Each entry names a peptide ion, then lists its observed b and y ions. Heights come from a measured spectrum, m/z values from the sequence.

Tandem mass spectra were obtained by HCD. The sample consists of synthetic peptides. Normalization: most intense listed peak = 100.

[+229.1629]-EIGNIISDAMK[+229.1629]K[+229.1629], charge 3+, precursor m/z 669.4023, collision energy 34
359.2128=17[b_1] 367.2704=4[y_2++] 376.2757=10[y_1] 432.7907=5[y_3++] 468.3093=100[y_4++] 472.2969=7[b_2] 525.8228=4[y_5++] 529.3184=2[b_3]
569.3387=7[y_6++] 625.8808=5[y_7++] 643.3613=5[b_4] 682.4228=2[y_8++] 733.5336=1[y_2] 739.4443=1[y_9++] 756.4453=4[b_5] 767.9550=5[y_10++]
815.9656=2[b_11++] 824.4970=5[y_11++]

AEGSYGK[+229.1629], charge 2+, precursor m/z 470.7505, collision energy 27
201.0870=48[b_2] 258.1085=12[b_3] 345.1405=9[b_4] 376.2757=19[y_1] 433.2972=100[y_2] 596.3605=50[y_3] 683.3926=15[y_4] 740.4140=52[y_5]

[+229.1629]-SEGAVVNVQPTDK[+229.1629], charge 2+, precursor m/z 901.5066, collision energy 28
317.2022=8[b_1] 376.2757=78[y_1] 446.2448=18[b_2] 491.3027=8[y_2] 503.2663=4[b_3] 574.3034=24[b_4] 673.3718=43[b_5] 689.4031=100[y_4]
772.4402=36[b_6] 817.4617=25[y_5] 886.4832=29[b_7] 916.5301=16[y_6] 985.5516=38[b_8] 1030.5730=26[y_7] 1113.6101=55[b_9] 1129.6415=22[y_8]
1228.7098=8[y_9] 1356.7684=10[y_11] 1426.7375=32[b_12] 1485.8110=3[y_12]

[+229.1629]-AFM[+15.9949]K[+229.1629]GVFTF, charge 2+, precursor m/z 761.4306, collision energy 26
267.1339=5[y_2] 301.2073=17[b_1] 448.2757=11[b_2] 476.7881=12[b_4++] 505.2989=6[b_5++] 554.8331=62[b_6++] 595.3112=4[b_3] 628.3673=88[b_7++]
678.8911=100[b_8++] 927.5501=10[y_6] 1074.5856=7[y_7] 1221.6539=12[y_8]

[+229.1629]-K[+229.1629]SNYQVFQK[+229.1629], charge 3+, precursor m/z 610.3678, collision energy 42
294.2177=7[b_1++] 337.7337=6[b_2++] 376.2757=73[y_1] 394.7552=48[b_3++] 476.2868=39[b_4++] 504.3343=45[y_2] 540.3161=100[b_5++] 587.4281=7[b_1]
589.8503=25[b_6++] 651.4027=56[y_3] 663.3845=10[b_7++] 674.4601=4[b_2] 750.4711=26[y_4] 788.5031=13[b_3] 878.5297=10[y_5] 951.5664=8[b_4]
1079.6250=12[b_5]

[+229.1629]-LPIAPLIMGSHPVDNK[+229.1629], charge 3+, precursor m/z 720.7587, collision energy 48
343.2543=100[b_1] 376.2757=21[y_1] 401.2370=2[y_5++] 440.3070=18[b_2] 490.3187=56[y_2] 553.3911=42[b_3] 605.3456=26[y_3] 624.4282=91[b_4]
704.4140=12[y_4] 721.4810=5[b_5] 801.4668=37[y_5] 834.5651=24[b_6] 938.5257=1[y_6] 947.6491=5[b_7] 1082.5792=2[y_8] 1213.6196=1[y_9]